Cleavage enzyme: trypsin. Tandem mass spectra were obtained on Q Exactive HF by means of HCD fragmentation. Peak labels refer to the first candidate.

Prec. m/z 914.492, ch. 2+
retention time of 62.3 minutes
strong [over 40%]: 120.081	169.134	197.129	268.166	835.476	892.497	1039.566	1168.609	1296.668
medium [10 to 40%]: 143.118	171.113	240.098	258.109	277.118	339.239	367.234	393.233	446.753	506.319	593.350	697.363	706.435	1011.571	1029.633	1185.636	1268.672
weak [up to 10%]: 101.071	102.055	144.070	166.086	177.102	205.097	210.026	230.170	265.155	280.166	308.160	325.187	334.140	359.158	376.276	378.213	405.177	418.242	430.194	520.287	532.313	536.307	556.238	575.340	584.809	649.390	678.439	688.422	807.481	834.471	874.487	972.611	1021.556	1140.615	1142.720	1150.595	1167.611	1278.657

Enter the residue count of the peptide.
Number of residues: 14.

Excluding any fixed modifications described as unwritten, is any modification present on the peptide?
Yes, report a TMT 6/10/11-plex tag on the N-terminus.

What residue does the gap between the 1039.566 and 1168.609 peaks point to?
gap=129.043; residue=glutamate (E); residue mass=129.043

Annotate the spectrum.
166.09 -> y1 +F, 265.16 -> y2 +V, 532.31 -> y5 +PVA, 393.23 -> b1 +[+229.1629]-Y, 506.32 -> b2 +I, 593.35 -> b3 +S, 706.44 -> b4 +L, 835.48 -> b5 +E, 892.50 -> b6 +G, 1039.57 -> b7 +F, 1168.61 -> b8 +E, 1296.67 -> b9 +Q, 575.34 -> b3-H2O, 688.42 -> b4-H2O, 874.49 -> b6-H2O, 1021.56 -> b7-H2O, 1150.60 -> b8-H2O, 1278.66 -> b9-H2O, 678.44 -> a4, 807.48 -> a5, 1011.57 -> a7, 1140.62 -> a8, 1268.67 -> a9, 143.12 -> internal-VA-CO, 169.13 -> internal-PV-CO, 171.11 -> internal-VA, 177.10 -> internal-GF-CO, 197.13 -> internal-PV, 205.10 -> internal-GF, 240.10 -> internal-EQ-H2O, 258.11 -> internal-EQ, 268.17 -> internal-PVA, 277.12 -> internal-FE, 325.19 -> internal-QPV, 334.14 -> internal-EGF, 367.23 -> internal-PVAV, 405.18 -> internal-FEQ, 101.07 -> Q immonium, 102.06 -> E immonium, 120.08 -> F immonium, 230.17 -> whole tag

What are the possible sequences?
[+229.1629]-YISLEGFEQPVAVF (confidence 0.99)

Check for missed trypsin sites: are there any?
No missed sites.

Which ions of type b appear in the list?
b1, b2, b3, b4, b5, b6, b7, b8 and b9.